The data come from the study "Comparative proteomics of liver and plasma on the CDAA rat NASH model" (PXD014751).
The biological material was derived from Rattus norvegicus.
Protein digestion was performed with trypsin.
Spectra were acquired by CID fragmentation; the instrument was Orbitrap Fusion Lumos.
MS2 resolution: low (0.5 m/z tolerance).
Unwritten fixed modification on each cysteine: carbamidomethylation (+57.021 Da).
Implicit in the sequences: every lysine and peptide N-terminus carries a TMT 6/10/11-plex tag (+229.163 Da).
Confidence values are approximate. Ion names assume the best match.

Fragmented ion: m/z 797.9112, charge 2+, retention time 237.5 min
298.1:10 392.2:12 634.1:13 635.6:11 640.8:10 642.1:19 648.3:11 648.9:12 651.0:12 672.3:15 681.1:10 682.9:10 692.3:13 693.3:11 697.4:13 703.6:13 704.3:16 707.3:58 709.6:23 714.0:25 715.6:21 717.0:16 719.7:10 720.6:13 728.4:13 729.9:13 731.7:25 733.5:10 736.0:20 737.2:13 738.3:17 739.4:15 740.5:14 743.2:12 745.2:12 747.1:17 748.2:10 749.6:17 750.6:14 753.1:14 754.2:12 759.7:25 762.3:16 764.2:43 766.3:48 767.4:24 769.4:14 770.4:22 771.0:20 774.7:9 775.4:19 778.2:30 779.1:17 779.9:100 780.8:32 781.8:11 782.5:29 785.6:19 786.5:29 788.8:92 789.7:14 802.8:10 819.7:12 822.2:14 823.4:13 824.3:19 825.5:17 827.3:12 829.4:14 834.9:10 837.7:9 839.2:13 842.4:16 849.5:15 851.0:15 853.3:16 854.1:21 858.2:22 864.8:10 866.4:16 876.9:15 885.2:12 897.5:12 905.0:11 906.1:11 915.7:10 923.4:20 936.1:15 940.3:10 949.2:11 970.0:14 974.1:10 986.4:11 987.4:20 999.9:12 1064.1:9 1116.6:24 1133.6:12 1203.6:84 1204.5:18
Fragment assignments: 392.2 -> y3+, 923.4 -> y7+, 672.3 -> b4+, 987.4 -> b6+, 1116.6 -> b7+, 1203.6 -> b8+, 788.8 -> p-H2O++, 1204.5 -> b8+ isotope
Best match: LETVWEESPLY
Confidence: 0.50